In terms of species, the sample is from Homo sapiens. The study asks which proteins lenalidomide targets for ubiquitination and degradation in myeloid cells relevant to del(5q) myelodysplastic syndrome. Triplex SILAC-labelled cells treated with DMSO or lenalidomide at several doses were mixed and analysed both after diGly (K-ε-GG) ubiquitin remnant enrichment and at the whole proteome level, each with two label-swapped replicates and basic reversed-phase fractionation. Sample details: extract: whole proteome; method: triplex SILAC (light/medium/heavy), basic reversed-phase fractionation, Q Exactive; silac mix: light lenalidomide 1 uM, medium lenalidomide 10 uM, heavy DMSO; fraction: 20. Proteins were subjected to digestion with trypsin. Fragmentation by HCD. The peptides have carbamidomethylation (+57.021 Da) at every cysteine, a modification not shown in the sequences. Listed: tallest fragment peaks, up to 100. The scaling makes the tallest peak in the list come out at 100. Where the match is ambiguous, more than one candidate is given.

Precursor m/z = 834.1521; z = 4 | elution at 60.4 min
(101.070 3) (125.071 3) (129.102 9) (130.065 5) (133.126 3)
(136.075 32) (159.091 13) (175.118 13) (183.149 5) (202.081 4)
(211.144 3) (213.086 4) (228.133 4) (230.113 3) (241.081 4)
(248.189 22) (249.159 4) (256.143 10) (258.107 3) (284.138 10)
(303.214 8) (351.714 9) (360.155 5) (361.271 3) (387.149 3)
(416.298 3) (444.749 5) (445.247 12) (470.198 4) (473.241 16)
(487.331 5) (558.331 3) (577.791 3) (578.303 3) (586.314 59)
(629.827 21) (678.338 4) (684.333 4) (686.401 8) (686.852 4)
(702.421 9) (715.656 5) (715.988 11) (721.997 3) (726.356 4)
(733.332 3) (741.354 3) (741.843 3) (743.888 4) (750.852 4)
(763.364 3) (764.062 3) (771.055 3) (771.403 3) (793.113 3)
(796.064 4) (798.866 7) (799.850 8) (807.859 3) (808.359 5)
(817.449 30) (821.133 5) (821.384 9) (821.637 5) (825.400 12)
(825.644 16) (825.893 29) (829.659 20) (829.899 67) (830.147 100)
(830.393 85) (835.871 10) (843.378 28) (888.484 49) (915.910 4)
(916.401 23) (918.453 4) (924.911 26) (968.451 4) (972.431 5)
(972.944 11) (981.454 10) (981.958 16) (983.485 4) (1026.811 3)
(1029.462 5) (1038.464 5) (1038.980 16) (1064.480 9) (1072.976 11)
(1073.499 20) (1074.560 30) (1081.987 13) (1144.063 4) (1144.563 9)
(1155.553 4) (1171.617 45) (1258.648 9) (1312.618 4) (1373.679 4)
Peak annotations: y1 175.12 | y2 303.21 | y3 416.30 | y4 487.33 | y6 702.42 | y6 2+ 351.71 | y7 817.45 | y8 888.48 | y8 2+ 444.75 | y9 1074.56 | y10 1171.62 | y10 2+ 586.31 | y11 1258.65 | y11 2+ 629.83 | y12 2+ 686.85 | b2 258.11 | b3 387.15 | b9 2+ 578.30 | b13 2+ 807.86 | b14 2+ 843.38 | b15 2+ 924.91 | b16 2+ 981.45 | b17 2+ 1038.46 | b18 2+ 1081.99 | y10-NH3 2+ 577.79 | y12-NH3 2+ 678.34 | b2-NH3 241.08 | b11-NH3 2+ 684.33 | b12-H2O 2+ 741.35 | b12-NH3 2+ 741.84 | b13-H2O 2+ 798.87 | b15-H2O 2+ 915.91 | b15-NH3 2+ 916.40 | b16-NH3 2+ 972.94 | b17-H2O 2+ 1029.46 | b18-H2O 2+ 1072.98 | a1 101.07 | a2 230.11 | parent-H2O 4+ 829.66 | parent-NH3 4+ 829.90 | int NS 202.08 | int LN 228.13 | int PW-CO 256.14 | int PW 284.14 | int PWAD 470.20 | imm. Y 136.08 | imm. W 159.09 | b13 2+ isotope 808.36 | parent-NH3 4+ isotope 830.15 | parent-NH3 4+ 2nd isotope 830.39 | b16 2+ isotope 981.96
Proposed peptides:
* QEELKRLEENDDDAYLNSPWADNTALKR (0.99)
PTMs: none; Molecular formula: C142H221N41O52; Calculated monoisotopic mass: 3332.5909 Da; Order taken from the database: Q1-E2, L4-E9, N10-D13, N23-T24